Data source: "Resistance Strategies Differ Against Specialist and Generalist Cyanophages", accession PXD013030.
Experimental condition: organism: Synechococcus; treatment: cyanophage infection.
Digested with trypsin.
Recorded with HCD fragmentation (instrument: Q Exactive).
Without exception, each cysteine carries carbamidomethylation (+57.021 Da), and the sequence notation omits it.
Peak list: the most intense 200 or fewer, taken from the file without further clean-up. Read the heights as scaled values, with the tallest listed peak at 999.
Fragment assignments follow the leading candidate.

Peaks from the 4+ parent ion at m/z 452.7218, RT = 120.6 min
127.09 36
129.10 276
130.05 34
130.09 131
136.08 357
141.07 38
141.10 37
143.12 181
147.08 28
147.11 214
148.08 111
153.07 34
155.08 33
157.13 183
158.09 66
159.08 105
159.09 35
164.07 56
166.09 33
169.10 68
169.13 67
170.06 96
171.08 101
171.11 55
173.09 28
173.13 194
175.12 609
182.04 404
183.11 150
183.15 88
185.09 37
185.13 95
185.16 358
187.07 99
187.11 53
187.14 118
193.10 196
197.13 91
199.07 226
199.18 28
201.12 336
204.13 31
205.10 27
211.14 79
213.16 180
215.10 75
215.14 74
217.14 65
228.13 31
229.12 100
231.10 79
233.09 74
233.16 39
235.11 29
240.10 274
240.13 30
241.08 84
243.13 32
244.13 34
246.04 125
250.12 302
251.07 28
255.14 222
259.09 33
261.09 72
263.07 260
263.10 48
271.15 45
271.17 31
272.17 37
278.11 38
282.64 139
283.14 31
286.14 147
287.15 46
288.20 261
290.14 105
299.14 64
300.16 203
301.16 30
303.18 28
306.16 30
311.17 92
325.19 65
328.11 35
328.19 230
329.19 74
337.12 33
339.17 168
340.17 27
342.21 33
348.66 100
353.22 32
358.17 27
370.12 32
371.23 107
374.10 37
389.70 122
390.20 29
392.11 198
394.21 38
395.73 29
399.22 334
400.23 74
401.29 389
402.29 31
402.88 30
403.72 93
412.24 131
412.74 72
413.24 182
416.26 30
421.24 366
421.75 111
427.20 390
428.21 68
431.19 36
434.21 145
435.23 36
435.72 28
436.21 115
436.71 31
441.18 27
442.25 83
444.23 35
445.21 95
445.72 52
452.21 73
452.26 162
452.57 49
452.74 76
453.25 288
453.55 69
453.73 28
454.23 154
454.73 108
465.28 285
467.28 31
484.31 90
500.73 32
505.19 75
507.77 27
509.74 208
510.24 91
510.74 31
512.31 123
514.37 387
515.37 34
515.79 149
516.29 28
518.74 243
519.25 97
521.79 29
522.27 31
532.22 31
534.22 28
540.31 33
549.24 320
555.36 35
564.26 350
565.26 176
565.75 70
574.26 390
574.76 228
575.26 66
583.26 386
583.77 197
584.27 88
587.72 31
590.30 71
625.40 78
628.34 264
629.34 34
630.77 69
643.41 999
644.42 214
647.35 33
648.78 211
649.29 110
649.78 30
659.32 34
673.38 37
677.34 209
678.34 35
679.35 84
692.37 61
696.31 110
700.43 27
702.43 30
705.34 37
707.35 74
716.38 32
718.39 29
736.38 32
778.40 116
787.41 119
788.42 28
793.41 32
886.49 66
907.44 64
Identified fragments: 175.12 y1, 290.14 y2, 427.20 y3, 564.26 y4, 282.64 y4(2+), 677.34 y5, 778.40 y6, 389.70 y6(2+), 907.44 y7, 518.74 y8(2+), 583.26 y9(2+), 648.78 y10(2+), 213.16 b2, 328.19 b3, 399.22 b4, 512.31 b5, 158.09 y1-17, 205.10 y3-18(2+), 445.21 y7-18(2+), 509.74 y8-18(2+), 574.26 y9-18(2+), 185.16 a2, 371.23 a4, 484.31 a5, 286.14 VDA internal, 300.16 DAL internal, 431.19 DALM internal, 283.14 y4(2+) iso1, 287.15 VDA internal iso1, 301.16 DAL internal iso1, 329.19 b3 iso1, 390.20 y6(2+) iso1, 400.23 b4 iso1, 428.21 y3 iso1, 510.24 y8-18(2+) iso1, 510.74 y8-18(2+) iso2, 519.25 y8(2+) iso1, 574.76 y9-18(2+) iso1, 575.26 y9-18(2+) iso2, 583.77 y9(2+) iso1, 584.27 y9(2+) iso2
Candidates, best first: {"LVDALMEEETLHHDR": "almost certain"}
PTMs: none | Calculated mass: 1806.8570 Da | Error: +0.6 ppm | Bond coverage: 13 of 14 | Measured neutral mass: 1806.858 Da | Residues the ladder does not order: L1-V2